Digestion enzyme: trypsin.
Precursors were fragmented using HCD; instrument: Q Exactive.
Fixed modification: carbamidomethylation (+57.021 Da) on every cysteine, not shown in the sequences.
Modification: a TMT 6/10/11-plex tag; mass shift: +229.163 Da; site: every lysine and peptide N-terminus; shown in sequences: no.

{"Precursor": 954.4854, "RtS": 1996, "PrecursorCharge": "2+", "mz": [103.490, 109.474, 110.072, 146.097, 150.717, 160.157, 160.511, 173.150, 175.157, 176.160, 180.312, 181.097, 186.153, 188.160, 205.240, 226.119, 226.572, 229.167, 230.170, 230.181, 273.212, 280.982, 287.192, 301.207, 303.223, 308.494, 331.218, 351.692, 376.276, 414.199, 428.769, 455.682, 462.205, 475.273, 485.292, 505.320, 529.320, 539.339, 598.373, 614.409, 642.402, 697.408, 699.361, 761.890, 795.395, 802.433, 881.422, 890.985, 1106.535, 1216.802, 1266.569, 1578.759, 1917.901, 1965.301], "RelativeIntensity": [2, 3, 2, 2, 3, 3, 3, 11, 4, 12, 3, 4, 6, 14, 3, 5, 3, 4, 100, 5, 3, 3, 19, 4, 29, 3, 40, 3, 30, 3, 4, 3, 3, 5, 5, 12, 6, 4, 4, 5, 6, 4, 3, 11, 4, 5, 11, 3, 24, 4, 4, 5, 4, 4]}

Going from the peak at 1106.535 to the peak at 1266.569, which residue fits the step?
The step is 160.034; cysteine (C) with carbamidomethylation has residue mass 160.031 and matches it.

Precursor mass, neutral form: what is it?
A neutral mass of 1906.956 Da follows from (m/z − 1.00728) × 2.

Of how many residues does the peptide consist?
Residues: 12.

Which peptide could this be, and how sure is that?
1. TPTLCPQSCEEK	confident

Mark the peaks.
{"230.17": "intact tag", "303.22": "a1", "331.22": "b1", "376.28": "y1", "505.32": "y2", "529.32": "b3", "614.41": "a4", "642.40": "b4", "802.43": "b5", "881.42": "y5", "1106.54": "y7", "1266.57": "y8"}

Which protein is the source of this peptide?
von Willebrand factor (Vwf, Q8CIZ8), residues 1122 to 1133.

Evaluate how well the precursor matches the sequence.
Against the calculated m/z of 954.4840, the error is +1.5 ppm.